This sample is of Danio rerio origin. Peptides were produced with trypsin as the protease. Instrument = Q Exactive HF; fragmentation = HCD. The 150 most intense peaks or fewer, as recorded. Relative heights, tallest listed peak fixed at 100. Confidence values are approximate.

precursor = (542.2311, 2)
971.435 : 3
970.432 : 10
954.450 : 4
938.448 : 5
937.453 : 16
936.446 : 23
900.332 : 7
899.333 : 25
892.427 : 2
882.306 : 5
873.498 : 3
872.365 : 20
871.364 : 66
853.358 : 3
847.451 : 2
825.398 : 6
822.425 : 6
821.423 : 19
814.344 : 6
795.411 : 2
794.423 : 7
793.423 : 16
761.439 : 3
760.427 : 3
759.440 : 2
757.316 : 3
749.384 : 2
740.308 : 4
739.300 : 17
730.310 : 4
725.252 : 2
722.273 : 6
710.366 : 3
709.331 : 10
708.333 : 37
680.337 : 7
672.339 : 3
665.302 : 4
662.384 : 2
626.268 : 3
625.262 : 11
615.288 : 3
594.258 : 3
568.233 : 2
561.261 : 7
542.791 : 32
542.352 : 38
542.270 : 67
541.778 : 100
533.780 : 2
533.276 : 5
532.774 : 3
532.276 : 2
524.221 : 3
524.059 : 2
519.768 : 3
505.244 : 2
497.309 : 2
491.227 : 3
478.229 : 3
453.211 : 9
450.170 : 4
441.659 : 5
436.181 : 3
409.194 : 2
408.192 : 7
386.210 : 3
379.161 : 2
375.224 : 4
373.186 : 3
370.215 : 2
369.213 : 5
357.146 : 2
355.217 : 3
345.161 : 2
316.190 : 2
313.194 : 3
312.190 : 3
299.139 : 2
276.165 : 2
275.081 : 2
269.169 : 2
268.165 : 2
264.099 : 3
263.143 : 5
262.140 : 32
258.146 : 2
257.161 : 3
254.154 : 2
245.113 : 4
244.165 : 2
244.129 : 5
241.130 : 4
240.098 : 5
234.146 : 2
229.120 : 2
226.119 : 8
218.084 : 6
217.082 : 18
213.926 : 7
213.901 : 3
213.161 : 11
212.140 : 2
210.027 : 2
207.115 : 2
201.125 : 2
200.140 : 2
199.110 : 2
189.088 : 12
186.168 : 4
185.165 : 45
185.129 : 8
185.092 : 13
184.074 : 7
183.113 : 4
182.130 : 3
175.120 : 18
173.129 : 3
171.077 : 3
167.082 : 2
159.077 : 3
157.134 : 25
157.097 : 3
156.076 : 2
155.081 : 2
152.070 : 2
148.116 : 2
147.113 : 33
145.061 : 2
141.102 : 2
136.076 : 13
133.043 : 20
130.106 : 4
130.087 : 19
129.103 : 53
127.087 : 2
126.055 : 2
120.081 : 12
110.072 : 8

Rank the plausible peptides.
{"ALC[Carbamidomethyl]NGDYDR": "confident, 99%"}

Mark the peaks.
133.043 is imm C(cam), 136.076 is imm Y, 157.134 is a2+, 175.120 is y1+, 185.129 is b2+, 345.161 is b3+, 436.181 is y3-NH3+, 441.659 is y7-NH3++, 450.170 is y7++, 453.211 is y3+, 568.233 is y4+, 625.262 is y5+, 626.268 is y5+ M+1, 722.273 is y6-NH3+, 739.300 is y6+, 740.308 is y6+ M+1, 882.306 is y7-NH3+, 899.333 is y7+, 900.332 is y7+ M+1